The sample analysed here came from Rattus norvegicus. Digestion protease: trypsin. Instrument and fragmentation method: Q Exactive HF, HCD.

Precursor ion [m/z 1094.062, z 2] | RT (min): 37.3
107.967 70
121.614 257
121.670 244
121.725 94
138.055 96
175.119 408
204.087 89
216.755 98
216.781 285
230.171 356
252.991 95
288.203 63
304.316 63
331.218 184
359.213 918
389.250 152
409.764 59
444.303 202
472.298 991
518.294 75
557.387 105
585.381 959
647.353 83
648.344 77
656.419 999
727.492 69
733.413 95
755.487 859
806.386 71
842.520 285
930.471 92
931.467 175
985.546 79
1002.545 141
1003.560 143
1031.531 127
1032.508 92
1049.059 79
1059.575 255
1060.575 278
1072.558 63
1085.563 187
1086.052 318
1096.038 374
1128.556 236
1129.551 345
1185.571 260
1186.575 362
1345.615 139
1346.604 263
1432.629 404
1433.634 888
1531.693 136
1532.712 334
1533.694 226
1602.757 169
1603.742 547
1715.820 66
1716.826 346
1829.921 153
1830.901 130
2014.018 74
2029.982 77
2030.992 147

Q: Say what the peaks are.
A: 175.12: y1 +R | 288.20: y2 +I | 389.25: y3 +T | 518.29: y4 +E | 806.39: y6 +C(+57.02)Q | 1128.56: y9 +PPQ | 1185.57: y10 +G | 1345.62: y11 +C(+57.02) | 1432.63: y12 +S | 1531.69: y13 +V | 1715.82: y15 +IA | 359.21: b1 +(+229.16)-E | 472.30: b2 +I | 585.38: b3 +I | 656.42: b4 +A | 755.49: b5 +V | 842.52: b6 +S | 1002.55: b7 +C(+57.02) | 1059.58: b8 +G | 331.22: a1 | 444.30: a2 | 557.39: a3 | 727.49: a5 | 230.17: intact tag | 1060.58: b8 M+1 | 1186.58: y10 M+1

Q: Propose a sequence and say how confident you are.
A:
  (+229.16)-EIIAVSC(+57.02)GPPQC(+57.02)QETIR, 0.99